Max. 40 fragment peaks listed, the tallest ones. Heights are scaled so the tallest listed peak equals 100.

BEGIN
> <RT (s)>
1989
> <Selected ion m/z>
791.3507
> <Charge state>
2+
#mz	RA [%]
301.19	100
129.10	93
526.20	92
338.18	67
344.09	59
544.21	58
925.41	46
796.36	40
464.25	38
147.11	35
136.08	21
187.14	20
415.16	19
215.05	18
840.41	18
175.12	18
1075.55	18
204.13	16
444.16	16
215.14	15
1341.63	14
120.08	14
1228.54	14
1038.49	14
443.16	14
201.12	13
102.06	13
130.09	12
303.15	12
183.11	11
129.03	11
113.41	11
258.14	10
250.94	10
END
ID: C(pyrocam)AEVTLEGQM(ox)YPGK
Conf.: likely, 75%
Other possibilities: -
Assignments: 147.11 is y1 | 204.13 is y2 | 301.19 is y3 | 464.25 is y4 | 796.36 is y7 | 925.41 is y8 | 1038.49 is y9 | 215.05 is b2 | 344.09 is b3 | 443.16 is b4 | 544.21 is b5 | 129.10 is y1-H2O | 130.09 is y1-NH3 | 1075.55 is y10-CH4SO | 526.20 is b5-H2O | 415.16 is a4 | 183.11 is internal-VT-H2O | 187.14 is internal-TL-CO | 201.12 is internal-VT | 215.14 is internal-TL | 102.06 is imm E | 136.08 is imm Y

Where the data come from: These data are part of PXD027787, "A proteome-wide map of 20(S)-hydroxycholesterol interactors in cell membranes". Sample from Mus musculus. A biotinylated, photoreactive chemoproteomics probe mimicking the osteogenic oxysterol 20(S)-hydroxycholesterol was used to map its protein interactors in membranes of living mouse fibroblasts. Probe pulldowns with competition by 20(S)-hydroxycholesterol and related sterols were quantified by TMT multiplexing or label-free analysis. Experimental condition: strain: NIH3T3; material: cell lysate; extract: biotinylated 20(S)-hydroxycholesterol probe pulldown. The digestion used trypsin. Precursors were fragmented using HCD.